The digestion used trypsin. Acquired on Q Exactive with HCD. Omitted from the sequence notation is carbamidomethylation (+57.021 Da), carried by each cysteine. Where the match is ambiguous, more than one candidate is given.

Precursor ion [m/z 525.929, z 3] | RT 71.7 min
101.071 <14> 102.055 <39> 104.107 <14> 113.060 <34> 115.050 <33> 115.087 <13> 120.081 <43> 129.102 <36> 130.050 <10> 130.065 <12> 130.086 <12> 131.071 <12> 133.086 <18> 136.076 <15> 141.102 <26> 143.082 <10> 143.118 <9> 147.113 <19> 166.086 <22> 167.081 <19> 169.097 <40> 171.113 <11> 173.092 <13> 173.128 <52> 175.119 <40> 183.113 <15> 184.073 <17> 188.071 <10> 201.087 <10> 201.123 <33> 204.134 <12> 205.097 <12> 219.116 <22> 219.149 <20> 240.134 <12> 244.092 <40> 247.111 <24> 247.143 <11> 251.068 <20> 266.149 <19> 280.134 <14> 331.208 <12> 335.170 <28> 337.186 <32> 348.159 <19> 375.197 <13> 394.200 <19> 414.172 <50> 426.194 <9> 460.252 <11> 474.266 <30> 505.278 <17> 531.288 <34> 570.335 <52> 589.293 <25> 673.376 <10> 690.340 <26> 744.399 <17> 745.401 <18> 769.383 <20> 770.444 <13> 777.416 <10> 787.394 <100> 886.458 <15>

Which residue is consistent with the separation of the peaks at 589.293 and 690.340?
The spacing of 101.047 matches threonine (T), whose residue mass is 101.048.

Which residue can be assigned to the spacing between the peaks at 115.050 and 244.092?
gap=129.042; residue=glutamate (E); residue mass=129.043

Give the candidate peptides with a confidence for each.
GGEVTVM[+15.9949]VPTDVAER
Posterior probability: 99%

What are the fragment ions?
immonium E	102.06
b2	115.05
y1	175.12
b3	244.09
internal-TVM[+15.9949]	348.16
y3	375.20
y7^2	394.20
b5-H2O	426.19
y4	474.27
y5	589.29
y6	690.34
y7-H2O	769.38
y7	787.39
y8	886.46

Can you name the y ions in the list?
y1, y3, y4, y5, y6, y7 and y8.

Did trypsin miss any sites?
No, none.

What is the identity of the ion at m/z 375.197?
Ion: y3. m/z: 375.197. Corresponds to the last 3 residues (AER), charge 1+.

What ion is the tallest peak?
The m/z 787.394 peak is y7, meaning the last 7 residues (PTDVAER), charge 1+.